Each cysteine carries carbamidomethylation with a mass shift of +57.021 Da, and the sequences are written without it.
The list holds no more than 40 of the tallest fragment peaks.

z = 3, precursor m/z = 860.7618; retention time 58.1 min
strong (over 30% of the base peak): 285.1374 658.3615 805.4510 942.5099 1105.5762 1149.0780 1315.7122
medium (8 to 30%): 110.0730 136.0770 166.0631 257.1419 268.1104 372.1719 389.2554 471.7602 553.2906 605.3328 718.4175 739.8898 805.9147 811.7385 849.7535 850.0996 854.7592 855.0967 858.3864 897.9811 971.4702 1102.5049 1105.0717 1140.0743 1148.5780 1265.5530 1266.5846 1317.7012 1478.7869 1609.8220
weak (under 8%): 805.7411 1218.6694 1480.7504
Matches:
1. FHSANTEALMYPLYHSLTDLTR	0.99
Calculated mass: 2579.2479 Da
Mass error: +6.1 ppm
Taxon: Homo sapiens
Precursor neutral mass: 2579.264 Da
Interpreted peaks:
| m/z | ion |
|---|---|
| 110.0730 | imm. H |
| 136.0770 | imm. Y |
| 257.1419 | a2 |
| 285.1374 | b2 |
| 372.1719 | b3 |
| 389.2554 | y3 |
| 471.7602 | y8^2+ |
| 553.2906 | y9^2+ |
| 605.3328 | y5 |
| 658.3615 | y11^2+ |
| 718.4175 | y6 |
| 739.8898 | y12^2+ |
| 805.4510 | y7 |
| 811.7385 | y21^3+ |
| 854.7592 | p-H2O^3+ |
| 855.0967 | p-NH3^3+ |
| 858.3864 | b8 |
| 942.5099 | y8 |
| 971.4702 | b9 |
| 1102.5049 | b10 |
| 1105.0717 | y19^2+ |
| 1105.5762 | y9 |
| 1140.0743 | y20-NH3^2+ |
| 1148.5780 | y20^2+ |
| 1149.0780 | y20^2+ M+1 |
| 1218.6694 | y10 |
| 1315.7122 | y11 |
| 1478.7869 | y12 |
| 1609.8220 | y13 |

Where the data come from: Species: Homo sapiens. Precursor fragmentation: HCD.